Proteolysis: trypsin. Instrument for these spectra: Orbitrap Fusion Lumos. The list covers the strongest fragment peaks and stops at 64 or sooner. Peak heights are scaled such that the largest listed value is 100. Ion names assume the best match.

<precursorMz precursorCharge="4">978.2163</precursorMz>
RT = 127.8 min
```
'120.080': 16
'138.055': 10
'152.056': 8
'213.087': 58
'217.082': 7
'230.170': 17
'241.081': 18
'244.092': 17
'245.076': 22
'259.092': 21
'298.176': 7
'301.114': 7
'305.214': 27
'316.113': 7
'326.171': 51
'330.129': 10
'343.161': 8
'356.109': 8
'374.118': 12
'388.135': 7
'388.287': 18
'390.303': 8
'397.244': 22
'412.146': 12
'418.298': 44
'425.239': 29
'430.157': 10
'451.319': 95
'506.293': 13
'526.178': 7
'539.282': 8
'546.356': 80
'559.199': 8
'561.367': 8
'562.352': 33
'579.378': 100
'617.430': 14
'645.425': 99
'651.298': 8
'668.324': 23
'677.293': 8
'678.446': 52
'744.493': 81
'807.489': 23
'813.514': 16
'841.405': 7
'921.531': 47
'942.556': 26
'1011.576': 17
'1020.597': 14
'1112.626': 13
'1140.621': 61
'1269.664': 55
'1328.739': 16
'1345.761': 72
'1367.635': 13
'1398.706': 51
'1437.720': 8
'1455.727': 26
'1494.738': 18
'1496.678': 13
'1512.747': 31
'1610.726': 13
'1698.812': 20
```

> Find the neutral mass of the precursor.
3908.836 Da [(m/z − 1.00728) × 4].

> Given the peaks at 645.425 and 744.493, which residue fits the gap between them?
The distance between the peaks is 99.068, which fits the residue mass of valine (V), 99.068.

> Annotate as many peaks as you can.
213.087 = internal PD | 217.082 = internal DE-CO | 241.081 = internal EE-H2O | 244.092 = internal NE | 245.076 = internal DE | 259.092 = internal EE | 301.114 = internal GGAD | 305.214 = tag ion | 316.113 = internal EEG | 326.171 = internal PDI | 330.129 = internal EEA | 343.161 = internal VNE | 356.109 = internal DEE-H2O | 374.118 = internal DEE | 388.135 = internal EEE | 390.303 = a_1+ | 418.298 = b_1+ | 425.239 = internal LVPD | 451.319 = y_1+ | 539.282 = internal PDIVN | 546.356 = b_2+ | 561.367 = y_2-H2O+ | 562.352 = y_2-NH3+ | 579.378 = y_2+ | 617.430 = a_3+ | 645.425 = b_3+ | 668.324 = internal PDIVNE | 678.446 = y_3+ | 744.493 = b_4+ | 807.489 = y_4+ | 813.514 = b_5-H3PO4+ | 921.531 = y_5+ | 942.556 = b_6-H3PO4+ | 1020.597 = y_6+ | 1328.739 = y_9-NH3+ | 1345.761 = y_9+ | 1367.635 = b_9-H3PO4+ | 1496.678 = b_10-H3PO4+ | 1610.726 = b_12-H3PO4+

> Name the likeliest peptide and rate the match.
[TMTpro]-LQVVS[Phospho]ES[Phospho]EEEGGADEEEALVPDIVNEVQK[TMTpro]
Posterior probability: 0.99

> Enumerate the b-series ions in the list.
b1, b2, b3 and b4.

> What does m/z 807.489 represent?
The peak at m/z 807.489 is assigned to y_4+, which represents the last 4 residues (EVQK), charge 1+.

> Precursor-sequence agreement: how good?
The calculated m/z equals 978.2161; accordingly, the error equals +0.2 ppm.

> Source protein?
U3 small nucleolar RNA-associated protein 14 homolog A (Utp14a, Q640M1), residues 337 to 365.